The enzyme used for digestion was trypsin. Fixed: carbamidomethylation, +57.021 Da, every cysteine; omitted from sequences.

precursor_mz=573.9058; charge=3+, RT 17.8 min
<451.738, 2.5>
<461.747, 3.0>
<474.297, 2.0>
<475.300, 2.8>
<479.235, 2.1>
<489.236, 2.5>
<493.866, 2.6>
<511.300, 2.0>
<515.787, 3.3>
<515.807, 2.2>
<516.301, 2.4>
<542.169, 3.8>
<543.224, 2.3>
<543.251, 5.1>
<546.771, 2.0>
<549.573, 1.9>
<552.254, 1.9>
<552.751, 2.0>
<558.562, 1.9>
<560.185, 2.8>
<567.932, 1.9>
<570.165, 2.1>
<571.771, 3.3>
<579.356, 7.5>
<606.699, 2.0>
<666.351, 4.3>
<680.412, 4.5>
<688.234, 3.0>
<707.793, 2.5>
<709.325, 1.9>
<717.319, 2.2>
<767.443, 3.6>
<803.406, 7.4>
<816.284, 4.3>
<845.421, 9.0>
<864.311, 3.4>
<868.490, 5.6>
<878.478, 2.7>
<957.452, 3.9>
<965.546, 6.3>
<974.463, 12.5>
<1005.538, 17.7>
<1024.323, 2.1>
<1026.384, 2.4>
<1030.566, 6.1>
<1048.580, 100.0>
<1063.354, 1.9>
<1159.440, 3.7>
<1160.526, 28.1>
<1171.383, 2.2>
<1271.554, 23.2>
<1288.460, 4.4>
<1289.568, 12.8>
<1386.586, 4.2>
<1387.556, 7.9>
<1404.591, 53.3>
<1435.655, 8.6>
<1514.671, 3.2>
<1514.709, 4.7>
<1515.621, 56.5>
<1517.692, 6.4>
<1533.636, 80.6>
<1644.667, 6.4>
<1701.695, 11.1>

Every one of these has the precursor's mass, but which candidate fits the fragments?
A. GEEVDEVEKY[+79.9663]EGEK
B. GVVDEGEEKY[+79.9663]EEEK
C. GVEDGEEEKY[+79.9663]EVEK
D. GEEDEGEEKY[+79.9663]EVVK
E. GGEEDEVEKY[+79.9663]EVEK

D, sequence GEEDEGEEKY[+79.9663]EVVK.

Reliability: 99%
Peak identities: y4 474.297, y5 +Y[+79.9663] 717.319, y6 +K 845.421, y7 +E 974.463, y8(2+) +E 552.254, y9 +G 1160.526, y10 +E 1289.568, y11 +D 1404.591, y12 +E 1533.636, b5 560.185, b11(2+) 688.234, y8-18(2+) 543.251, y10-18 1271.554, y11-18 1386.586, y11-17 1387.556, y12-18 1515.621, y13-18 1644.667, b5-18 542.169, y8(2+) 13C 552.751